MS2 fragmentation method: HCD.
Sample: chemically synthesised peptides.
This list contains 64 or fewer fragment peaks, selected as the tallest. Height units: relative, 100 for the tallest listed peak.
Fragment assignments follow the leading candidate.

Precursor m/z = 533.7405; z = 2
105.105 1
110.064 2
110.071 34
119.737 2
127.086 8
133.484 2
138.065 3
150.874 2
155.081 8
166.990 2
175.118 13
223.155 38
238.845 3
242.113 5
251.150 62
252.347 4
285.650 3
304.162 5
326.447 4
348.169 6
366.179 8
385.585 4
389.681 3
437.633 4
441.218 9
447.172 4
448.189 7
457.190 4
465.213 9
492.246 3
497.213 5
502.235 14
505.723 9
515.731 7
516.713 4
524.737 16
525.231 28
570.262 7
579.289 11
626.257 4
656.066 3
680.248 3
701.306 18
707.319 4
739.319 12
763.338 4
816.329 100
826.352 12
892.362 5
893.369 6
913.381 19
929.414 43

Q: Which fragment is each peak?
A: 175.118 is y1, 304.162 is y2, 441.218 is y3, 570.262 is y4, 701.306 is y5, 816.329 is y6, 929.414 is y7, 465.213 is y7++, 251.150 is b2, 366.179 is b3, 497.213 is b4, 626.257 is b5, 892.362 is b7, 348.169 is b3-H2O, 223.155 is a2, 524.737 is prec-H2O++, 525.231 is prec-NH3++, 110.071 is H immonium, 893.369 is b7 M+1

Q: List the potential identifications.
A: HLDMEHER
ID confidence: 99%
Close rivals: none

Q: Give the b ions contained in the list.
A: b2, b3, b4, b5 and b7.